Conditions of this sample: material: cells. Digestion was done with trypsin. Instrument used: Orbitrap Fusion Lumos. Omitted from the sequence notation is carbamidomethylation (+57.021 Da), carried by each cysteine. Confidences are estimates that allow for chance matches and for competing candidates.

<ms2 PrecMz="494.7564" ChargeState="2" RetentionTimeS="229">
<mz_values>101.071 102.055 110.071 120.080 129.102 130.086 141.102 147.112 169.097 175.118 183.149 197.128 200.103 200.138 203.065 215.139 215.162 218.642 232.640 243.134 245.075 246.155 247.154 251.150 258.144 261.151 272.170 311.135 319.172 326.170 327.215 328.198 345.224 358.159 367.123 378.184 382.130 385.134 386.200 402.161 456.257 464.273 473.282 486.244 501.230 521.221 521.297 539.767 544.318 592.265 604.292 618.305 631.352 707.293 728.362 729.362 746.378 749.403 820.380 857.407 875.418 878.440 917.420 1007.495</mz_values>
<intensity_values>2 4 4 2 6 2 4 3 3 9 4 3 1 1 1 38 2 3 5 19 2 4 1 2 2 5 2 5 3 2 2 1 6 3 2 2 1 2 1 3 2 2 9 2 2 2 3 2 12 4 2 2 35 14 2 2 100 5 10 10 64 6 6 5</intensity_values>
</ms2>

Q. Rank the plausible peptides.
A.
* IEDSAQVAR (confidence 0.99)

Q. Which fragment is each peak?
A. 175.118 (y1); 246.155 (y2); 345.224 (y3); 473.282 (y4); 544.318 (y5); 631.352 (y6); 746.378 (y7); 875.418 (y8); 243.134 (b2); 358.159 (b3); 327.215 (y3-H2O); 328.198 (y3-NH3); 456.257 (y4-NH3); 728.362 (y7-H2O); 857.407 (y8-H2O); 215.139 (a2); 486.244 (p-NH3++); 200.103 (AQ internal); 203.065 (DS internal); 245.075 (ED internal); 386.200 (SAQV internal); 402.161 (DSAQ internal); 101.071 (imm Q); 102.055 (imm E)

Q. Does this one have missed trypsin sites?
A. No missed cleavages.

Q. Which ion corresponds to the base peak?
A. Assignment for m/z 746.378: y7, i.e. the last 7 residues (DSAQVAR), charge 1+.